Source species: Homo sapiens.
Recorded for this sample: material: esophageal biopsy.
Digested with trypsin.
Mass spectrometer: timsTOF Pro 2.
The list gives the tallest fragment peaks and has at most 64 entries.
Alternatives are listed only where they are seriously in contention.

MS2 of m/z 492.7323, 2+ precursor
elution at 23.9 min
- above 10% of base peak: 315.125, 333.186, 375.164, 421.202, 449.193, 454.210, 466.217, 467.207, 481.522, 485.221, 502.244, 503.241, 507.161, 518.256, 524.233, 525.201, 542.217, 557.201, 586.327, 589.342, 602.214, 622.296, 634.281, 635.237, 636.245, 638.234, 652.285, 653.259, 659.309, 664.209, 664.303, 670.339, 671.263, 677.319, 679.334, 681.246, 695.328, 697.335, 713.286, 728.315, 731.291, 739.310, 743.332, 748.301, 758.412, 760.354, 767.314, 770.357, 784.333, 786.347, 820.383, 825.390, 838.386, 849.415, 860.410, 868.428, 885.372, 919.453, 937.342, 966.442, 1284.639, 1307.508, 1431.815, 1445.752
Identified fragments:
- y5, 518.256
- y6 +E(al), 671.263
- y7 +L, 784.333
- b4, 467.207
- b5 +G, 524.233
- b6 +Q, 652.285
- b7 +D, 767.314
- y6-H2O, 653.259
- b4-H2O, 449.193
- b6-H2O, 634.281
Leading candidate: SLLEGQDAK with an aluminium ion in place of three protons (+23.958 Da); the site is not settled (90%)
Measured neutral mass: 983.450 Da